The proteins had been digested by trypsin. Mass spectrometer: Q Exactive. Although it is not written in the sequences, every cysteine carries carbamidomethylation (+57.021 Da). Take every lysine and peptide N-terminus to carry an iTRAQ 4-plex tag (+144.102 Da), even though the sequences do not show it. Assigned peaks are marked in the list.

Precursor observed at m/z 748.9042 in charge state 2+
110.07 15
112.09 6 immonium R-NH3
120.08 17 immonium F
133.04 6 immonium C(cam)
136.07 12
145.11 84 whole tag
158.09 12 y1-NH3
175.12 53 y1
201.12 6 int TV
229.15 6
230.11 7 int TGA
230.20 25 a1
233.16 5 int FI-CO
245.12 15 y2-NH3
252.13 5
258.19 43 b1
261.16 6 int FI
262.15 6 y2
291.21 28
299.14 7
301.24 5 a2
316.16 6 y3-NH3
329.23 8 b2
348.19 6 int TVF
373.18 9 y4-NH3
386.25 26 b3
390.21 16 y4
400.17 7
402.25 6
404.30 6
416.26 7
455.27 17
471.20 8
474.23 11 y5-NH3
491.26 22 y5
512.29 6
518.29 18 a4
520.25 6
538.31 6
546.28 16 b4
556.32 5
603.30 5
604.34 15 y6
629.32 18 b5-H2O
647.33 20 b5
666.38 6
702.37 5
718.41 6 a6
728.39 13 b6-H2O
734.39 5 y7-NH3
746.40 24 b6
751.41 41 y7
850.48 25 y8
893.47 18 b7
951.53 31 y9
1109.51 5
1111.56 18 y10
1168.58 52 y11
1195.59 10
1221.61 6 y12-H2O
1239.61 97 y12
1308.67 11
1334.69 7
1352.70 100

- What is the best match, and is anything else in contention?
  1. LAGCTVFITGASR [very high]

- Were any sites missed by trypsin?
  No site was missed.

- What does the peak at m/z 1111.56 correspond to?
  For m/z 1111.56, the assignment is y10: the last 10 residues (CTVFITGASR), charge 1+.

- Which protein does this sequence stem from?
  Hydroxysteroid dehydrogenase-like protein 2 (Hsdl2, Q2TPA8), residues 8 to 20 (shared; other genes: 1).

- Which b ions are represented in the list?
  b1, b2, b3, b4, b5, b6 and b7.